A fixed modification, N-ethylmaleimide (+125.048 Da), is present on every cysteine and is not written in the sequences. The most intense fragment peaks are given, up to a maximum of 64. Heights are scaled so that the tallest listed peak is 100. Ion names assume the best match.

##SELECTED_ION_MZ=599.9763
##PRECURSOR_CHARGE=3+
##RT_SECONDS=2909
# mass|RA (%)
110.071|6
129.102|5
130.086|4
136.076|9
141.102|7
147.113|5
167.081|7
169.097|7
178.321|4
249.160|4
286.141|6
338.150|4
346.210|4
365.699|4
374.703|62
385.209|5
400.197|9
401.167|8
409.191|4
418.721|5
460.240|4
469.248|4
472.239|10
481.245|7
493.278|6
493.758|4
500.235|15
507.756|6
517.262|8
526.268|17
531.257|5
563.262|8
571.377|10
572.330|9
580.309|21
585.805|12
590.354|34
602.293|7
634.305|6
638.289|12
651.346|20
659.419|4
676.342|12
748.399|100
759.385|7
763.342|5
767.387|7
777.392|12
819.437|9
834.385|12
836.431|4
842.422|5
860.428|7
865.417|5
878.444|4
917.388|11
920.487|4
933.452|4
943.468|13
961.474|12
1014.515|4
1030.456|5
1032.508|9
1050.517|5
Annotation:
* 748.40 = y7
* 374.70 = y7²⁺
* 580.31 = y5
* 651.35 = y6
* 777.39 = b6
* 676.34 = b5
* 961.47 = b8-H2O
* 136.08 = imm. Y
* 819.44 = y8
* 400.20 = b3
* 1032.51 = b9-H2O
* 563.26 = b4
* 759.39 = b6-H2O
* 141.10 = internal AP-CO
* 602.29 = internal PASFQA
* 860.43 = b7-H2O
* 169.10 = internal AP
* 481.25 = b8-H2O²⁺
* 110.07 = imm. H
* 493.28 = y4
* 531.26 = internal PASFQ
* 1050.52 = b9
* 129.10 = y1-H2O
* 147.11 = y1
* 365.70 = y7-H2O²⁺
* 920.49 = y9
* 346.21 = y3
* 878.44 = b7
* 130.09 = y1-NH3
Proposed sequence: YVHYLTTTAPASFQAK
Confidence in the match: 99%
Modified residues: none
Calculated monoisotopic mass: 1796.9097 Da
Explained intensity: 58%
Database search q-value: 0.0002
Measured neutral mass: 1796.907 Da

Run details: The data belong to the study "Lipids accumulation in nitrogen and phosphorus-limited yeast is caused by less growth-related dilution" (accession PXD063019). Organisms in this study: Yarrowia lipolytica and Rhodotorula toruloides. Conditions of this sample: strain: IFO0880; material: cells; method: label-free data-dependent acquisition, Orbitrap Fusion Lumos. Protease used: trypsin. Fragmentation type: HCD.